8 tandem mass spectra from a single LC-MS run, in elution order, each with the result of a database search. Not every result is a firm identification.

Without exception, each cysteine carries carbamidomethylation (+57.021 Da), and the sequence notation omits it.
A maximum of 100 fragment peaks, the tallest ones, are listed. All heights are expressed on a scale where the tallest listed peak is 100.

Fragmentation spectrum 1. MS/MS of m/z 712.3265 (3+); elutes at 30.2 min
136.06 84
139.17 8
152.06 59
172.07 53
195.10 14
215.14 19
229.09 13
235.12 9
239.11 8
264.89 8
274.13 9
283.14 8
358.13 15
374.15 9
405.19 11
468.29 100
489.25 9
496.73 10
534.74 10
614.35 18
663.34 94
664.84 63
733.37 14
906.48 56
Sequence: NGGELTHPTHSPGQSS(ph)PRPV, fair or NGGELTHPTHSPGQS(ph)SPRPV, speculative
Fragment ions, taking the likeliest candidate: 172.07 = b2 | 215.14 = y2 | 229.09 = b3 | 235.12 = internal HP | 239.11 = internal TH | 283.14 = internal PGQ | 358.13 = b4 | 468.29 = y4 | 664.84 = y13-H3PO4++ | 733.37 = y14-H3PO4++ | 906.48 = y9-H3PO4

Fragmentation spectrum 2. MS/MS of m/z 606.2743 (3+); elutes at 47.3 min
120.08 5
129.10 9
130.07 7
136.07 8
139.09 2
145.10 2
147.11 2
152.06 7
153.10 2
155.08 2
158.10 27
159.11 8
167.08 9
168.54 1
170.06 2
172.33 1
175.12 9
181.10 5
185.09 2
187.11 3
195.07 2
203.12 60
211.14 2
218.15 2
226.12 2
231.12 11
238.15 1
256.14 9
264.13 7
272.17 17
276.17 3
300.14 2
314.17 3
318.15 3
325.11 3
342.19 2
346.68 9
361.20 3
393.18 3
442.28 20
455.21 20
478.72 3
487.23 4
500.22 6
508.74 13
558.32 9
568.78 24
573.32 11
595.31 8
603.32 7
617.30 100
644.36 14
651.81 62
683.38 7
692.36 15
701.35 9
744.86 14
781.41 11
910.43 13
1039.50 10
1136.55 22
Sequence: MVSVS(ph)PPEEHAMPIGR, firm
Theoretical neutral mass: 1815.8049 Da
Fragment ions: 159.11 = internal VS-CO | 175.12 = y1 | 187.11 = internal VS | 203.12 = a2 | 211.14 = internal PI | 231.12 = b2 | 300.14 = b3-H2O | 318.15 = b3 | 442.28 = y4 | 568.78 = y10++ | 573.32 = y5 | 617.30 = y11++ | 644.36 = y6 | 651.81 = y12-H3PO4++ | 701.35 = y13-H3PO4++ | 744.86 = y14-H3PO4++ | 781.41 = y7 | 1039.50 = y9 | 1136.55 = y10

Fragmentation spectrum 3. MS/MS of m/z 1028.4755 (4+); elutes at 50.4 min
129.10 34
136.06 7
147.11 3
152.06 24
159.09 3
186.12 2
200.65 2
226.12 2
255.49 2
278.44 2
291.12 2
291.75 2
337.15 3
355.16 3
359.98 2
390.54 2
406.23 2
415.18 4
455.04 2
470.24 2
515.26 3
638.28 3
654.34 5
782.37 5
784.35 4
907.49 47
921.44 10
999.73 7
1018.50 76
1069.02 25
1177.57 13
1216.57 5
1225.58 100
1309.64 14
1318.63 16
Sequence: EDKPEGQSPVKAEWPS(ph)ETPVLCQQ(deam)CGGKPGVTFTSAK, tentative or EDKPEGQSPVKAEWPS(ph)ETPVLCQ(deam)QCGGKPGVTFTSAK, tentative
Fragment ions, taking the likeliest candidate: 129.10 = y1-H2O | 147.11 = y1 | 159.09 = imm W | 186.12 = internal GK | 355.16 = b3-H2O | 406.23 = y4 | 515.26 = internal KAEW | 638.28 = b6-H2O | 654.34 = y6 | 782.37 = b14-H2O++ | 784.35 = b7 | 907.49 = y9 | 1018.50 = y19++ | 1069.02 = y20++ | 1177.57 = b11-H2O | 1216.57 = y23-H3PO4++ | 1309.64 = y13

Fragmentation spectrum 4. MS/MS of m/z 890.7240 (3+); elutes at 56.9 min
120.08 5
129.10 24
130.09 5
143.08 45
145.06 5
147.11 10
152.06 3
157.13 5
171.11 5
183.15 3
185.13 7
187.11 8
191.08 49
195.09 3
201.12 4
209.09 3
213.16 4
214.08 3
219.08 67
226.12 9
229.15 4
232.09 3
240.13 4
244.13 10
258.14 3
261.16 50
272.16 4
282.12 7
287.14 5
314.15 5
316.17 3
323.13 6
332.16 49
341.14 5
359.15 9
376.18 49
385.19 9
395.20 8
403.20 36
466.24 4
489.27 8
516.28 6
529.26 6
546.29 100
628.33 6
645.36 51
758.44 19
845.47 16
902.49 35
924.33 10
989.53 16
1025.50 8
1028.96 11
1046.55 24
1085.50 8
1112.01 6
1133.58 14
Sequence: SMLAISGHLDS(ph)DDDSGSGSLVGIDNK, good or SMLAIS(ph)GHLDSDDDSGSGSLVGIDNK, speculative
Theoretical neutral mass: 2669.1528 Da
Fragment ions, taking the likeliest candidate: 129.10 = y1-H2O | 130.09 = y1-NH3 | 145.06 = internal SG | 147.11 = y1 | 157.13 = internal LA-CO | 171.11 = internal GI | 185.13 = internal LA | 191.08 = a2 | 195.09 = internal GH | 201.12 = internal IS | 213.16 = internal LV | 214.08 = internal SGS-H2O | 219.08 = b2 | 232.09 = internal SGS | 240.13 = internal ISG-H2O | 244.13 = y2-NH3 | 258.14 = internal ISG | 261.16 = y2 | 272.16 = internal AIS | 282.12 = internal SGH | 314.15 = b3-H2O | 316.17 = internal MLA | 332.16 = b3 | 359.15 = y3-NH3 | 376.18 = y3 | 385.19 = b4-H2O | 395.20 = internal ISGH | 403.20 = b4 | 489.27 = y4 | 516.28 = b5 | 529.26 = y5-NH3 | 546.29 = y5 | 628.33 = y6-NH3 | 645.36 = y6 | 758.44 = y7 | 845.47 = y8 | 902.49 = y9 | 989.53 = y10 | 1025.50 = b10 | 1028.96 = y21-H3PO4++ | 1046.55 = y11 | 1085.50 = y22-H3PO4++ | 1133.58 = y12

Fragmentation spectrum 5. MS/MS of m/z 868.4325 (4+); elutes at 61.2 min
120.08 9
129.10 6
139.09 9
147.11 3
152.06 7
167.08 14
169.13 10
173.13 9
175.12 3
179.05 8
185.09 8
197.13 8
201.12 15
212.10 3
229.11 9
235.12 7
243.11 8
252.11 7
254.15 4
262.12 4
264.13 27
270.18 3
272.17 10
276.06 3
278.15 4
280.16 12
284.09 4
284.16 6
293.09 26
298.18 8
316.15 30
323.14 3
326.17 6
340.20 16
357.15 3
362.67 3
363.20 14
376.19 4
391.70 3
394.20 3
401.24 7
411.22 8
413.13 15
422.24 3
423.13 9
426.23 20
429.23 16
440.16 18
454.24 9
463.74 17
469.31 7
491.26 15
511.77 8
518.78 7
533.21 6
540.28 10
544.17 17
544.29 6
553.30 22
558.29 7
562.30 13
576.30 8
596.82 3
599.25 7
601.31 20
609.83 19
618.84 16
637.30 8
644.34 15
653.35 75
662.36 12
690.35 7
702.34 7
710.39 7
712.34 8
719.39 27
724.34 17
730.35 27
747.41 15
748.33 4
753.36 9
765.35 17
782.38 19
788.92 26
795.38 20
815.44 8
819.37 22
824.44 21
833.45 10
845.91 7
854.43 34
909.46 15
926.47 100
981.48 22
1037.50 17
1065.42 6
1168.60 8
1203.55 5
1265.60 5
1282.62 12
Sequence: S(ph)PPVQPHTPVTISLGTAPSLQNNQPVEFNHAI, fair or SPPVQPHT(ph)PVTISLGTAPSLQNNQPVEFNHAI, speculative
Fragment ions, taking the likeliest candidate: 120.08 = imm F | 167.08 = b2-H3PO4 | 264.13 = b3-H3PO4 | 280.16 = internal TPV-H2O | 298.18 = internal TPV | 326.17 = internal PVE | 340.20 = y3 | 357.15 = internal QNN | 363.20 = b4-H3PO4 | 376.19 = internal VEF | 401.24 = internal VTIS | 422.24 = internal PPVQ | 426.23 = internal PSLQ | 454.24 = y4 | 463.74 = y8++ | 491.26 = b5-H3PO4 | 511.77 = b10-H3PO4++ | 540.28 = internal PSLQN | 562.30 = b11-H3PO4++ | 601.31 = y5 | 618.84 = b12-H3PO4++ | 662.36 = b13-H3PO4++ | 702.34 = b13-H2O++ | 712.34 = y6-H2O | 724.34 = internal PVEFNH | 730.35 = y6 | 747.41 = b15-H3PO4++ | 833.45 = b17-H3PO4++ | 845.91 = y15-NH3++ | 854.43 = y15++ | 926.47 = y8 | 1037.50 = y9-NH3 | 1203.55 = b11-H2O | 1265.60 = y11-NH3 | 1282.62 = y11

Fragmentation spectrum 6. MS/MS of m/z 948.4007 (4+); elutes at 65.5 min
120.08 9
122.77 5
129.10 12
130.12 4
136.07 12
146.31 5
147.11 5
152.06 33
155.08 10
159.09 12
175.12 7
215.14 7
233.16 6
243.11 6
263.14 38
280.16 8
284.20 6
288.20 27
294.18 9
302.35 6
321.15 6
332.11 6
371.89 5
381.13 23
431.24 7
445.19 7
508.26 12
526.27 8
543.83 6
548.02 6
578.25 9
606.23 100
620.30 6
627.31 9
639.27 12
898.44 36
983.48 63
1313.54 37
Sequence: GRS(ph)PQPPAEEDEDDFDDTLVAIDTYNCDLHFK as its M+1 isotope, tentative
Fragment ions: 120.08 = imm F | 129.10 = y1-H2O | 147.11 = y1 | 294.18 = y2 | 332.11 = internal DDT | 381.13 = b3 | 431.24 = y3 | 445.19 = internal DDTL | 508.26 = b5-H3PO4 | 606.23 = b5

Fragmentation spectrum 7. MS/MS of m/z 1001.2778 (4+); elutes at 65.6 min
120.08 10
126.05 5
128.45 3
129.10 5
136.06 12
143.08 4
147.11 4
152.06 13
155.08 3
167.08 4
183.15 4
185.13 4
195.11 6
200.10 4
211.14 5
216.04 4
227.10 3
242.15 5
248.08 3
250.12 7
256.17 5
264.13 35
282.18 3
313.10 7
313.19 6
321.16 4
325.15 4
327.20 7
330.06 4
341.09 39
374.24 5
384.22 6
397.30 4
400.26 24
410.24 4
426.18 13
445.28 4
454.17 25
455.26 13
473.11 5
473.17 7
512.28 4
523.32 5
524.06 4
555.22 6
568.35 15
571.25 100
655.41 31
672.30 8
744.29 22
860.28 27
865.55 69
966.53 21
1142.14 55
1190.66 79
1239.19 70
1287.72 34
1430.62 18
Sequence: AALQALQAQAPTS(ph)PPPPPPPLKAEQEEEGLPLPLANIK, fair or AALQALQAQAPT(ph)SPPPPPPPLKAEQEEEGLPLPLANIK, speculative
Fragment ions, taking the likeliest candidate: 129.10 = y1-H2O | 143.08 = b2 | 147.11 = y1 | 183.15 = internal PL-CO | 185.13 = internal AL | 195.11 = internal PP | 200.10 = internal QA | 211.14 = internal PL | 242.15 = internal LQ | 256.17 = b3 | 313.19 = internal ALQ | 374.24 = y3 | 384.22 = b4 | 445.28 = y4 | 455.26 = b5 | 568.35 = b6 | 655.41 = y6 | 865.55 = y8 | 966.53 = b10 | 1142.14 = y21++ | 1190.66 = y22++ | 1239.19 = y23++ | 1287.72 = y24++

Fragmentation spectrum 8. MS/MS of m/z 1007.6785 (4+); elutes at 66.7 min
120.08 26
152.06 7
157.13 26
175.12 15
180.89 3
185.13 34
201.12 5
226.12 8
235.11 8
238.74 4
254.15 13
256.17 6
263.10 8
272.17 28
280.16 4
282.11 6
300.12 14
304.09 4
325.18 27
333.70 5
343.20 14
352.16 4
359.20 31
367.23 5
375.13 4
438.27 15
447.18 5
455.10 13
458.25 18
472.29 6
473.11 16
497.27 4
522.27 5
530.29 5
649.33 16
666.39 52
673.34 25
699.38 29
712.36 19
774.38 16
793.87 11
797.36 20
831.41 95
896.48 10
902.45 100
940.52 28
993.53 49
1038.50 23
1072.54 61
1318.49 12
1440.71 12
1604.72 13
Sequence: ALASIYSPDHSSNNFSS(ph)S(ph)PSTPVGS(ph)PQGLAGTSQWPR, speculative or ALASIYSPDHSSNNFS(ph)SS(ph)PSTPVGS(ph)PQGLAGTSQWPR, speculative or ALASIYS(ph)PDHSSNNFSS(ph)S(ph)PSTPVGSPQGLAGTSQWPR, speculative or ALASIYS(ph)PDHSSNNFS(ph)SS(ph)PSTPVGSPQGLAGTSQWPR, speculative
Fragment ions, taking the likeliest candidate: 120.08 = imm F | 157.13 = a2 | 175.12 = y1 | 185.13 = b2 | 201.12 = internal SI | 226.12 = internal PQ | 235.11 = internal FS | 254.15 = internal PVG | 256.17 = b3 | 272.17 = y2 | 282.11 = internal SPD-H2O | 300.12 = internal SPD | 325.18 = b4-H2O | 343.20 = b4 | 438.27 = b5-H2O | 458.25 = y3 | 649.33 = y12++ | 673.34 = y5 | 712.36 = y14-H3PO4++ | 774.38 = y6 | 793.87 = b15-H2O++ | 831.41 = y7 | 902.45 = y8 | 1072.54 = y10 | 1604.72 = b15

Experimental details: The sample derives from Homo sapiens. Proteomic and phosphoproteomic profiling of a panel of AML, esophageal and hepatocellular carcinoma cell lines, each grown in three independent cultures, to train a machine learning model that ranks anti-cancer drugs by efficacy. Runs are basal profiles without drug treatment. Sample details: material: cancer cell line. The sample was digested using trypsin. The data come from Q Exactive Plus.